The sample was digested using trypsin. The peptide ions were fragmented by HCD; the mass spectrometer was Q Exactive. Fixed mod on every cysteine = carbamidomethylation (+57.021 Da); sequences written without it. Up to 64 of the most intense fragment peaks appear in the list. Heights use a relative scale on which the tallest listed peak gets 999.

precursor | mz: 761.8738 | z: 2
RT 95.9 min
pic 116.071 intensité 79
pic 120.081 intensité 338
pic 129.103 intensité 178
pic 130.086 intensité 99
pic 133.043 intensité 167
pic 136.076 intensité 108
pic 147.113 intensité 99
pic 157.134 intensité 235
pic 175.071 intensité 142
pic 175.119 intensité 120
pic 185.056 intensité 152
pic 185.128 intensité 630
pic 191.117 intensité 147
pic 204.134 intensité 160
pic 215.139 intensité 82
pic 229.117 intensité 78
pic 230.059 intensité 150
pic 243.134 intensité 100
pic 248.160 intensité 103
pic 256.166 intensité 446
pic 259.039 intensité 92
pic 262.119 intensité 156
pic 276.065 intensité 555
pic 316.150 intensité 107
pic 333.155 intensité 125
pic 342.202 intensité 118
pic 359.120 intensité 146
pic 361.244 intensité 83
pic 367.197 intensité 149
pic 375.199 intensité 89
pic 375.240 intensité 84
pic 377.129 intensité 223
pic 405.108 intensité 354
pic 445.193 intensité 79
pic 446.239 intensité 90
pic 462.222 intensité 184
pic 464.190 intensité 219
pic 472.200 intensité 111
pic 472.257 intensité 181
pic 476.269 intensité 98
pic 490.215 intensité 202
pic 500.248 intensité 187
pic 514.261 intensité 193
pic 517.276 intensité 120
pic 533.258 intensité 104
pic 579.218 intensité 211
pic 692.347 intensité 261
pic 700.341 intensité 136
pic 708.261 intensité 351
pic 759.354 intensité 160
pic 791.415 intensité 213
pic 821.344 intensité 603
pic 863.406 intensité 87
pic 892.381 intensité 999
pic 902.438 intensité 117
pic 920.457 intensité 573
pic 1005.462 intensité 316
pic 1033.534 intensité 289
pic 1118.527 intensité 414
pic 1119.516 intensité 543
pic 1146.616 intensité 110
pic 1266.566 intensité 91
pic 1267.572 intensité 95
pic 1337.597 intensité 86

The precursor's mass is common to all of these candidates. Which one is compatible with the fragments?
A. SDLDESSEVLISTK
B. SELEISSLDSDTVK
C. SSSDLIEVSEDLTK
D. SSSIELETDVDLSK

SSSDLIEVSEDLTK, choice C. The b and y ions that match come to 3 for A, 1 for B, 13 for C and 2 for D.

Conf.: high
Fragment ions: {"y1": 147.113, "y2": 248.160, "y3": 361.244, "y4": 476.269, "y6": 692.347, "y7": 791.415, "y8": 920.457, "y9": 1033.534, "y9^2+": 517.276, "y10": 1146.616, "b2": 175.071, "b4": 377.129, "b5": 490.215, "y1-H2O": 129.103, "y1-NH3": 130.086, "y8-H2O": 902.438, "b4-H2O": 359.120, "b5-H2O": 472.200, "a5": 462.222, "int. SDL": 316.150, "int. DLI": 342.202, "int. EVSE": 445.193}